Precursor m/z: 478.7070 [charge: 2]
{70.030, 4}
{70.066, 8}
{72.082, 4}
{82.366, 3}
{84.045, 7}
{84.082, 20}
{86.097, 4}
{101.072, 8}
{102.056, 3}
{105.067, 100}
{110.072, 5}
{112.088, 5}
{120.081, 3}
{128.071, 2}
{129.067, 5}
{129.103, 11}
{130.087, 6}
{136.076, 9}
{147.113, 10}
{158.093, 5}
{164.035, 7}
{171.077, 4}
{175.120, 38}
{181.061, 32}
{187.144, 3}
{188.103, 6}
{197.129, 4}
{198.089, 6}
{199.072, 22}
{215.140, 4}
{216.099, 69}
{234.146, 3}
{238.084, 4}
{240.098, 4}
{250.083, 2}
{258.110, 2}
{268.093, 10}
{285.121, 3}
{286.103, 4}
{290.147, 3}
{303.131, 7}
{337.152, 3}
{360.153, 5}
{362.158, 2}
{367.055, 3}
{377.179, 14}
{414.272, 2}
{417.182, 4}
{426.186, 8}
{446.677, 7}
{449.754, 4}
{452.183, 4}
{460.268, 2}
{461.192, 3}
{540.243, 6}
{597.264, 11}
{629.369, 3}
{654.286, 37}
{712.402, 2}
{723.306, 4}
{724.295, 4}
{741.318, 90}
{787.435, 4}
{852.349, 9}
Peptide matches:
- SQSGGYSDR - 0.99
Monoisotopic mass: 955.3995 Da | Intensity explained: 55% | Backbone bonds with an ion: 7 of 8 | Protein: Cold-inducible RNA-binding protein (CIRBP, Q14011) | Residues: 146-154 | Organism: Homo sapiens | Order not shown by the fragments: S1-Q2
Explained peaks: 175.120 (y1), 290.147 (y2), 377.179 (y3), 540.243 (y4), 597.264 (y5), 654.286 (y6), 741.318 (y7), 216.099 (b2), 303.131 (b3), 360.153 (b4), 158.093 (y1-NH3), 723.306 (y7-H2O), 724.295 (y7-NH3), 362.158 (y7-H2O++), 852.349 (y8-NH3), 426.186 (y8-H2O++), 198.089 (b2-H2O), 199.072 (b2-NH3), 285.121 (b3-H2O), 286.103 (b3-NH3), 188.103 (a2), 84.045 (imm Q-NH3), 101.072 (imm Q), 112.088 (imm R-NH3), 136.076 (imm Y)

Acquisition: Source organism: Homo sapiens. Recorded for this sample: time: 7 h; method: label-free. Peptides were generated by digestion with trypsin. Fragmentation | HCD.